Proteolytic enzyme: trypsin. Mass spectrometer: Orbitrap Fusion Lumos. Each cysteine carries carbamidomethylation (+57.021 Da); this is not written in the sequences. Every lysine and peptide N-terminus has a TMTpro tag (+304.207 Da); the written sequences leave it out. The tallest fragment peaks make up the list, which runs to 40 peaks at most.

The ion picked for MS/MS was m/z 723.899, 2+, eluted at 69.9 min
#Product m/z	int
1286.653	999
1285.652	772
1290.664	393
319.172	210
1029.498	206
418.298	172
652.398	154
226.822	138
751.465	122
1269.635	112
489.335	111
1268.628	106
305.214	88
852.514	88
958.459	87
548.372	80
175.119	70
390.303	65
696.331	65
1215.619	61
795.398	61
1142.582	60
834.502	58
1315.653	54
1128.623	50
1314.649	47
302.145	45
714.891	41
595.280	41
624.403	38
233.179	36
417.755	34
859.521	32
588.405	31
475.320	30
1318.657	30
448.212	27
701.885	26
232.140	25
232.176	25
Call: LAYVTFESGR
Confidence: 0.99
PTMs: only the fixed ones; Chemical formula: C60[13C]7H104N14[15N]2O19; Calculated monoisotopic mass: 1445.7839 Da; Bonds covered: 9 of 9; Neutral mass: 1445.783 Da; Stretches of unproven order: none
Peak assignments:
ion	m/z
y1	175.119
y2	232.140
y3-NH3	302.145
intact tag	305.214
y3	319.172
a1	390.303
b1	418.298
y4	448.212
b2	489.335
y5	595.280
a3	624.403
b3	652.398
y6	696.331
p-H2O^2	714.891
b4	751.465
y7	795.398
b5-H2O	834.502
b5	852.514
y8	958.459
y9	1029.498
b7	1128.623